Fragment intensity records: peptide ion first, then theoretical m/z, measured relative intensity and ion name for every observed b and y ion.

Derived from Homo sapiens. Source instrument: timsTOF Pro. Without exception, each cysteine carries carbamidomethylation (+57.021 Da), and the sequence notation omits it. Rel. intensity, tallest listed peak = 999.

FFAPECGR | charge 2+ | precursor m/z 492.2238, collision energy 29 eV
[
[295.144, 116] b2
[366.181, 292] b3
[392.171, 364] y3
[521.214, 343] y4
[618.266, 999] y5
[689.304, 780] y6
[836.372, 225] y7
]

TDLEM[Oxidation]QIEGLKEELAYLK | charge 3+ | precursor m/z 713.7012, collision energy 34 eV
[
[260.197, 354] y2
[423.260, 376] y3
[459.209, 218] b4
[494.297, 282] y4
[497.284, 658] y8++
[582.337, 423] y10++
[607.381, 333] y5
[646.858, 389] y11++
[702.340, 500] b12++
[703.401, 265] y12++
[767.430, 999] y13++
[840.948, 393] y14++
[865.467, 521] y7
[905.469, 512] y15++
[962.011, 222] y16++
[976.429, 290] b8
[993.562, 478] y8
[1019.524, 337] y17++
[1033.451, 124] b9
[1163.667, 448] y10
[1292.710, 235] y11
[1405.794, 107] y12
]

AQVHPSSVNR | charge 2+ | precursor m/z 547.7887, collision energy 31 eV
[
[289.162, 82] y2
[299.171, 211] b3
[388.230, 91] y3
[436.230, 181] b4
[475.262, 93] y4
[562.294, 421] y5
[620.315, 104] b6
[659.347, 999] y6
[707.347, 121] b7
[796.406, 550] y7
[806.416, 125] b8
[895.474, 176] y8
[920.458, 173] b9
]

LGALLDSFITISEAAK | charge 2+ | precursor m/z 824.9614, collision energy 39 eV
[
[242.150, 686] b3
[355.234, 834] b4
[418.230, 608] y4
[505.262, 842] y5
[670.377, 712] b7
[719.393, 348] y7
[817.445, 721] b8
[832.477, 313] y8
[979.546, 573] y9
[1066.578, 191] y10
[1181.605, 999] y11
]